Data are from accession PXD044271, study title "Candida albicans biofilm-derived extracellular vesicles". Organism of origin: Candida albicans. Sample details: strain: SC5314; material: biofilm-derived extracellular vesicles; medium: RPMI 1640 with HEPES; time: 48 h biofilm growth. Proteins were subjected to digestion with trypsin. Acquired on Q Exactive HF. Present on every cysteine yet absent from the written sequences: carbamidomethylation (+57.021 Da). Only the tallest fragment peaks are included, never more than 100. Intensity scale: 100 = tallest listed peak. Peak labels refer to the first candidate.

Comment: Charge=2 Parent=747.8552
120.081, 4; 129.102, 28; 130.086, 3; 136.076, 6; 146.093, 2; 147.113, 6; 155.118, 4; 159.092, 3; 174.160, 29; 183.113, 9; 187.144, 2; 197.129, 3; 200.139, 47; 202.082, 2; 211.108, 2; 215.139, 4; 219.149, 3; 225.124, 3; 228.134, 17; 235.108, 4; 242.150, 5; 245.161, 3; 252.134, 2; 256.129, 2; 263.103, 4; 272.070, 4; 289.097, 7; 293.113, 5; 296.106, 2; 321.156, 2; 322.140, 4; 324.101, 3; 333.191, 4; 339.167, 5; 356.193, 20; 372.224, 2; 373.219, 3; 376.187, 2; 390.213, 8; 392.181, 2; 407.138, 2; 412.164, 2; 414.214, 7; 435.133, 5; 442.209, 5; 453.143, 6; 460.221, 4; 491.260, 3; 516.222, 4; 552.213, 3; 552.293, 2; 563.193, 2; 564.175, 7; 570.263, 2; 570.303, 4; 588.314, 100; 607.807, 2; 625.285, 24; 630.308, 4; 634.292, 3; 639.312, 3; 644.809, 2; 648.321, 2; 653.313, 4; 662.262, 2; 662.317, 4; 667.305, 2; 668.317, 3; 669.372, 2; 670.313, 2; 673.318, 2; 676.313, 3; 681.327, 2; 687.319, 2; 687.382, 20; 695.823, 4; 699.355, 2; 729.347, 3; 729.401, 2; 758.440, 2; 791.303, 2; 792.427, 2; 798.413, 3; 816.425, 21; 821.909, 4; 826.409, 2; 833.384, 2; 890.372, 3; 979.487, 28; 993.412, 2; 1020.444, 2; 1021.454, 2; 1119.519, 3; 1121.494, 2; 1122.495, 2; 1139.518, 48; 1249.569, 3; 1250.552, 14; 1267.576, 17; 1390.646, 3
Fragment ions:
m/z 147.113: y(1)+ +K
m/z 333.191: y(2)+ +W
m/z 390.213: y(3)+ +G
m/z 491.260: y(4)+ +T
m/z 588.314: y(5)+ +P
m/z 687.382: y(6)+ +V
m/z 816.425: y(7)+ +E
m/z 979.487: y(8)+ +Y
m/z 1139.518: y(9)+ +C
m/z 570.263: y(9)++
m/z 1267.576: y(10)+ +Q
m/z 634.292: y(10)++
m/z 228.134: b(2)+ +NL
m/z 356.193: b(3)+ +Q
m/z 516.222: b(4)+ +C
m/z 129.102: y(1)-H2O+
m/z 130.086: y(1)-NH3+
m/z 570.303: y(5)-H2O+
m/z 669.372: y(6)-H2O+
m/z 798.413: y(7)-H2O+
m/z 1122.495: y(9)-NH3+
m/z 1249.569: y(10)-H2O+
m/z 1250.552: y(10)-NH3+
m/z 625.285: y(10)-H2O++
m/z 211.108: b(2)-NH3+
m/z 339.167: b(3)-NH3+
m/z 662.262: b(5)-NH3+
m/z 791.303: b(6)-NH3+
m/z 890.372: b(7)-NH3+
m/z 200.139: a(2)+
m/z 197.129: int. VP
m/z 242.150: int. LQ
m/z 256.129: int. PTG
m/z 289.097: int. QC
m/z 293.113: int. YE
m/z 296.106: int. CY-CO
m/z 324.101: int. CY
m/z 392.181: int. YEV
m/z 435.133: int. CYE-H2O
m/z 442.209: int. PTGW
m/z 453.143: int. CYE
m/z 552.213: int. CYEV
m/z 136.076: Y immonium
m/z 159.092: W immonium
Possible peptides:
  NLQCYEVPTGWK (prob. 99%)
Modified residues: only the fixed ones
Formula: C67H99N17O20S
Calculated mass: 1493.6973 Da
Bonds covered: 10 of 11
Organism: Candida albicans